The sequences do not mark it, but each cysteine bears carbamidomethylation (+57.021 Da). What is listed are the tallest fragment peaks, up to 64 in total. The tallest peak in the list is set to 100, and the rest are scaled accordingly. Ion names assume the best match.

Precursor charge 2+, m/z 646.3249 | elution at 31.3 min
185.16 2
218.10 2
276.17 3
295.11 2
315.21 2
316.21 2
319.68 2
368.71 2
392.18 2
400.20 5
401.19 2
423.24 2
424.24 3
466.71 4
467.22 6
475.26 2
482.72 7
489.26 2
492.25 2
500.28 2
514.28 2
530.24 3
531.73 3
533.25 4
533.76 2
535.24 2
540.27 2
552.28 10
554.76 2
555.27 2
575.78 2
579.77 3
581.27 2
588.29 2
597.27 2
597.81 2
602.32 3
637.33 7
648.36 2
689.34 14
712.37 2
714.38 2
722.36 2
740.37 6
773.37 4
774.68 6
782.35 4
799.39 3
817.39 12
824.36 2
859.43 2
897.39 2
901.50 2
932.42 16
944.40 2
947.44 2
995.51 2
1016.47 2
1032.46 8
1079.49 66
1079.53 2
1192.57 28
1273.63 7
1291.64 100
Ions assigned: a2 = 185.16, y2 = 276.17, y6-18^2 = 400.20, y3 = 423.24, y7^2 = 466.71, b4 = 475.26, y8-17^2 = 531.73, y4-17 = 535.24, y4 = 552.28, y5 = 689.34, a6 = 712.37, b6-18 = 722.36, b6 = 740.37, y6-18 = 799.39, y6 = 817.39, y7 = 932.42, b8 = 1016.47, y8 = 1079.49, y9 = 1192.57, precursor = 1291.64
Best hit: VLFDQHEFTR - very strong
Mods: none; Monoisotopic mass: 1290.6357 Da; Explained intensity: 70%; Bonds covered: 8 of 9; Protein: Cyclohexanone monooxygenase (CCNA_01410, A0A0H3C9A6); Protein positions: 255-264; Neutral mass: 1290.635 Da; Residues the ladder does not order: T9-R10

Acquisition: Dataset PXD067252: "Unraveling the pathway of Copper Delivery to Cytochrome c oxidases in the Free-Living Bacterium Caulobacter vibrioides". The sample was sourced from Caulobacter vibrioides NA1000. Sample details: strain: NA1000; material: whole cells. The protease used was trypsin. The instrument in this experiment was timsTOF Pro.